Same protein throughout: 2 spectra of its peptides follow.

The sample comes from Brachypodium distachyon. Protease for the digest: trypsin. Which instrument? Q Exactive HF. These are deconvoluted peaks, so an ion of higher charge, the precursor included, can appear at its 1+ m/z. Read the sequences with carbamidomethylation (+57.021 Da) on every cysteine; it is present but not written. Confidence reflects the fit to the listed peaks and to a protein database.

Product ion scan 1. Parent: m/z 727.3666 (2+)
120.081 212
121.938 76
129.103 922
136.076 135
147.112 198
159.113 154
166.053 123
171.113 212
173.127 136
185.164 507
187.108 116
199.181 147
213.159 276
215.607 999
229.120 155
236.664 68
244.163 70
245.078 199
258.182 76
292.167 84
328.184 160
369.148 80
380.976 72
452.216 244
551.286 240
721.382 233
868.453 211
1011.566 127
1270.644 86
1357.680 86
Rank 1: VLDEEFGIVKGTM[Oxidation], probability 99%
Assigned peaks:
* 185.164 = a2
* 213.159 = b2
* 452.216 = y4
* 551.286 = y5
* 721.382 = y7
* 120.081 = Imm-F
* 868.453 = y8
* 328.184 = b3
* 166.053 = y1
* 1270.644 = b12-H2O

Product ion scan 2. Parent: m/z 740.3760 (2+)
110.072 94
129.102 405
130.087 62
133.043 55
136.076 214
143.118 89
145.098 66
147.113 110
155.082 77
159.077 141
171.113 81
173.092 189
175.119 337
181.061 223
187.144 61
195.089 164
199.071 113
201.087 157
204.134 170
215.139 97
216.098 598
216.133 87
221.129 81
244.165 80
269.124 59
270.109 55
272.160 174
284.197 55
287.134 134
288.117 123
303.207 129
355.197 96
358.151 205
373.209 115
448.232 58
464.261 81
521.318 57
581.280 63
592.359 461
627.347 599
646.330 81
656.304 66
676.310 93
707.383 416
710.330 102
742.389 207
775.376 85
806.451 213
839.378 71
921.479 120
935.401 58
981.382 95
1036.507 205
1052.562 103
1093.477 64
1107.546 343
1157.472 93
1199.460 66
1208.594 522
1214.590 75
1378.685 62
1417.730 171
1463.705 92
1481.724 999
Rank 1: TGITADDVN[Deamidated]AAFRK, probability 99%
Assigned peaks:
* 1208.594 = y11
* 592.359 = y5
* 707.383 = y6
* 129.102 = y1-H2O
* 1107.546 = y10
* 806.451 = y7
* 1036.507 = y9
* 272.160 = b3
* 159.077 = b2
* 288.117 = TAD internal
* 921.479 = y8
* 373.209 = b4
* 147.113 = y1
* 355.197 = b4-H2O
* 244.165 = a3
* 1378.685 = y13
* 130.087 = y1-NH3
* 521.318 = y4
* 270.109 = TAD-H2O internal

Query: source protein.
Glyceraldehyde-3-phosphate dehydrogenase (LOC100829538, A0A0Q3LKL4).

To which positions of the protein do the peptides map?
VLDEEFGIVKGTM (245-257), TGITADDVNAAFRK (333-346).

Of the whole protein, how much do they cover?
27 of 446 residues; coverage 6%.